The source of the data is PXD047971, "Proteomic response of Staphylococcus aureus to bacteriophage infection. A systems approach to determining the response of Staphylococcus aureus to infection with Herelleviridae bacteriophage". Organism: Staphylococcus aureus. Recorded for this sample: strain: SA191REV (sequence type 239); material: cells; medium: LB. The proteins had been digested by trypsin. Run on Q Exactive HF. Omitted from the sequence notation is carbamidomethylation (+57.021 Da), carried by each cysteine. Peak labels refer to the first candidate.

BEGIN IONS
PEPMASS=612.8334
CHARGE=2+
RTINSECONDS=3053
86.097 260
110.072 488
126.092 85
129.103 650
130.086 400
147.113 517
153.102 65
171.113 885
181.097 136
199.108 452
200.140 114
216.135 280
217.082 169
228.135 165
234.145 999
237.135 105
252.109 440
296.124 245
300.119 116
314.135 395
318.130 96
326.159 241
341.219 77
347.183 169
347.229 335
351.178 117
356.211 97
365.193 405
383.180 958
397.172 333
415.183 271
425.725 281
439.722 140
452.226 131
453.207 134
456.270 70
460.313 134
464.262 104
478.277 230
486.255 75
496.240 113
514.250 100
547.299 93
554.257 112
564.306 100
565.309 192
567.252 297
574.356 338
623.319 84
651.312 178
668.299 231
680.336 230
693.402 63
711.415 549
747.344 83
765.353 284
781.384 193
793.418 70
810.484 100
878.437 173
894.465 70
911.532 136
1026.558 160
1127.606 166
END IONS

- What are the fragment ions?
  86.097 (L/I immonium); 110.072 (H immonium); 129.103 (y1-H2O); 130.086 (y1-NH3); 147.113 (y1); 171.113 (a2); 181.097 (b2-H2O); 199.108 (b2); 200.140 (int NI-CO); 216.135 (y2-H2O); 217.082 (int TD); 228.135 (int NI); 234.145 (y2); 237.135 (int VH); 252.109 (int HN); 296.124 (b3-H2O); 300.119 (int TDT-H2O); 314.135 (b3); 318.130 (int TDT); 326.159 (b6++); 341.219 (int NIL); 347.229 (y3); 351.178 (int VHN); 356.211 (y6++); 365.193 (int HNI); 383.180 (b7++); 397.172 (b4-H2O); 415.183 (b4); 439.722 (b8++); 452.226 (int TVHN); 453.207 (int DTVH); 456.270 (y8++); 460.313 (y4); 464.262 (int VHNI); 478.277 (int HNIL); 486.255 (a5); 496.240 (b5-H2O); 514.250 (b5); 564.306 (y10++); 574.356 (y5); 623.319 (a6); 651.312 (b6); 693.402 (y6-H2O); 711.415 (y6); 747.344 (b7-H2O); 765.353 (b7); 810.484 (y7); 878.437 (b8); 911.532 (y8); 1026.558 (y9); 1127.606 (y10)

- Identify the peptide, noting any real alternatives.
  PTDTVHNILSK
How sure: 99%

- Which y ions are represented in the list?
  y1, y2, y3, y4, y5, y6, y7, y8, y9 and y10.